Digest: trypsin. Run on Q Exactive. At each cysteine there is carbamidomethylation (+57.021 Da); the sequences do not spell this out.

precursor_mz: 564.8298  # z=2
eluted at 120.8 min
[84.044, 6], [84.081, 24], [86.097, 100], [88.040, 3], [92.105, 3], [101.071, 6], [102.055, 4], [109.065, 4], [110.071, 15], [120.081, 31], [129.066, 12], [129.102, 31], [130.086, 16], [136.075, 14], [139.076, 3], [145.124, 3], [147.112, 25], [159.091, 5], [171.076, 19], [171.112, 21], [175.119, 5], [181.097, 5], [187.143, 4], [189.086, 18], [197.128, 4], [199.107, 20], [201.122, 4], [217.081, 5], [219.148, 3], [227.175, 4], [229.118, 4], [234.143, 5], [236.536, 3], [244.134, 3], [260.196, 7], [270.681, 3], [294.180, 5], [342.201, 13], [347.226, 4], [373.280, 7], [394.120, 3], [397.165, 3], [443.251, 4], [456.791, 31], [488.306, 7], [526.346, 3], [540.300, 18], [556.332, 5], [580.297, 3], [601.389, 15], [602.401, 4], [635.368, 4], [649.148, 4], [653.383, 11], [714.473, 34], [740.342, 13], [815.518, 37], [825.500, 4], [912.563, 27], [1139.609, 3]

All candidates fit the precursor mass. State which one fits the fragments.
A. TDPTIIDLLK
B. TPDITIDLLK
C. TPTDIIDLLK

A = TDPTIIDLLK.

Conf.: 99%
What each peak is:
| m/z | ion |
|---|---|
| 147.112 | y1 |
| 260.196 | y2 |
| 373.280 | y3 |
| 488.306 | y4 |
| 601.389 | y5 |
| 714.473 | y6 |
| 815.518 | y7 |
| 456.791 | y8 2+ |
| 217.081 | b2 |
| 129.102 | y1-H2O |
| 130.086 | y1-NH3 |
| 189.086 | a2 |
| 171.112 | internal PT-CO |
| 181.097 | internal PT-H2O |
| 199.107 | internal PT |
| 201.122 | internal ID-CO |
| 227.175 | internal II |
| 229.118 | internal ID |
| 342.201 | internal IID |
| 443.251 | internal TIID |
| 540.300 | internal PTIID |
| 653.383 | internal PTIIDL |
| 84.081 | imm. K-NH3 |
| 86.097 | imm. L/I |
| 88.040 | imm. D |